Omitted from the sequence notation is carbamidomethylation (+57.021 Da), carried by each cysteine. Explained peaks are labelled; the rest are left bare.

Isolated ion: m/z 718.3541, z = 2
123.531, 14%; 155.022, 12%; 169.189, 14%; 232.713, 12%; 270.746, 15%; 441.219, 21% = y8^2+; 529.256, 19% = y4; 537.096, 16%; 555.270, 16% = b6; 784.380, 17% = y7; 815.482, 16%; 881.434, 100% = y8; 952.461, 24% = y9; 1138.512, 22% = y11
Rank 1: SPLGEAPPGTPPCR (fairly confident, 90%)
Modifications: only the fixed ones
Calculated monoisotopic mass: 1434.6925 Da
Mass error: +0.8 ppm
Explained intensity: 69%
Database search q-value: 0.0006
Protein: Zinc finger protein 428 (ZNF428, Q96B54)
Protein positions: 99-112
Observed mass: 1434.694 Da
Residues whose order the peaks leave open: S1-L3, G4-E5, P8-T10, P11-R14

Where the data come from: The sample was prepared from Homo sapiens. The proteins had been digested by trypsin. Fragmentation by HCD; spectra measured on LTQ Orbitrap.